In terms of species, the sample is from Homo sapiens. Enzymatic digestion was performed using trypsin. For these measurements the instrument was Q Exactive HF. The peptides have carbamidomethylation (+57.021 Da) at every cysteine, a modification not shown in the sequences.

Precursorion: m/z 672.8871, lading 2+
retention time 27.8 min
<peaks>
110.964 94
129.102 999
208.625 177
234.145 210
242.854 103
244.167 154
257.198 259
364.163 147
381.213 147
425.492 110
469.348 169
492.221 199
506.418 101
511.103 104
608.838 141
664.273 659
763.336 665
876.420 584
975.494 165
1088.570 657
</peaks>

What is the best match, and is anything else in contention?
KKLVIVGDGACGK, probability 99%

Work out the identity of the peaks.
y1-H2O = 129.102, y8 = 763.336, y7 = 664.273, y11 = 1088.570, y9 = 876.420, b2 = 257.198, y5 = 492.221, b4 = 469.348, y10 = 975.494, y3 = 364.163, y12²⁺ = 608.838

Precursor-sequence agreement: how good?
The calculated m/z is 672.8870, so the error is +0.1 ppm.

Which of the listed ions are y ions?
y3, y5, y7, y8, y9, y10, y11 and y12.